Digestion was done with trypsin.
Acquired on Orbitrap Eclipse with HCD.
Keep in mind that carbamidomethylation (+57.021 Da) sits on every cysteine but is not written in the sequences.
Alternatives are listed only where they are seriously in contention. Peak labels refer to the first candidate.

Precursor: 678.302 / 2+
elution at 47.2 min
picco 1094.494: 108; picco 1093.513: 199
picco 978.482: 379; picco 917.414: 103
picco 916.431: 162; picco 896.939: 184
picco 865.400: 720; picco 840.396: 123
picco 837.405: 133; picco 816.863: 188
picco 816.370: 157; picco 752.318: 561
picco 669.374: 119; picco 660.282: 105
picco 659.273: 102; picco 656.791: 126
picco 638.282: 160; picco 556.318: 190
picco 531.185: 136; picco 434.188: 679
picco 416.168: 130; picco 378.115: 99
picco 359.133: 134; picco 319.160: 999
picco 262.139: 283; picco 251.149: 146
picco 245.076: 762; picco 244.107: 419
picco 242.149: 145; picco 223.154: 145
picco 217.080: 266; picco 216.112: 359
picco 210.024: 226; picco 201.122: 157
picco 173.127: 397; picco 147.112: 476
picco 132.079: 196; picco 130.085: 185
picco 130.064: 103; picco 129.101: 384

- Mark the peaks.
  378.115 -> y3; 251.149 -> b2; 638.282 -> b5; 752.318 -> b6; 865.400 -> b7; 978.482 -> b8; 1093.513 -> b9; 245.076 -> y2-H2O; 223.154 -> a2; 837.405 -> a7

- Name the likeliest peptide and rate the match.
  1. HIEEENLIDED	very high